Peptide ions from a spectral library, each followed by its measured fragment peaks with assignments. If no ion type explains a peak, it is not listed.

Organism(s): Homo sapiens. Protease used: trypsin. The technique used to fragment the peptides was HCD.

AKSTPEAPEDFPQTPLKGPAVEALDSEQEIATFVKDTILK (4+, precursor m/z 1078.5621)
120.080 155 imm. F
129.101 999 y1-H2O+
130.086 150 y1-NH3+
147.112 330 y1+
200.138 299 b2+
217.081 165 int SE
226.117 237 int PQ
227.101 229 int PE
240.097 168 int EQ-H2O
249.122 141 int TF
258.107 294 int EQ
260.195 371 y2+
298.138 463 int PEA
327.164 292 int PQT
339.237 145 int PLK
345.175 195 int KDT
388.217 312 b4+
474.325 267 y4+
489.196 194 int PEDF
532.819 178 y9++
589.353 188 y5+
639.263 213 int PEAPED
685.346 461 b7+
717.445 421 y6+
816.511 248 y7+
911.449 143 b9+
963.581 281 y8+
1026.469 263 b10+
1064.626 657 y9+
1135.666 777 y10+
1146.081 154 b22++
1173.531 502 b11+
1181.595 229 b23++
1209.144 180 y22++
1237.636 263 y23++
1248.749 481 y11+
1308.675 221 y36+++
1377.793 288 y12+
1406.778 142 y26++
1499.709 195 b14+
1505.864 209 y13+
1836.967 144 y16+
Reliability: very high

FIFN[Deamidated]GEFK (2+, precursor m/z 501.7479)
120.081 999 imm. F
129.102 140 y1-H2O+
130.086 48 y1-NH3+
147.112 107 y1+
173.055 24 int N[Deamidated]G
187.071 22 int GE
233.164 865 a2+
261.159 111 b2+
263.103 24 int FN[Deamidated]
276.170 48 y2-H2O+
277.117 26 int EF
294.181 321 y2+
302.097 136 int N[Deamidated]GE
320.123 27 int FN[Deamidated]G
405.213 41 y3-H2O+
423.220 28 y3+
449.165 173 int FN[Deamidated]GE
480.244 292 y4+
577.260 41 y5-H2O+
578.245 45 y5-NH3+
595.270 323 y5+
724.328 71 y6-H2O+
742.339 683 y6+
855.424 58 y7+
Reliability: very high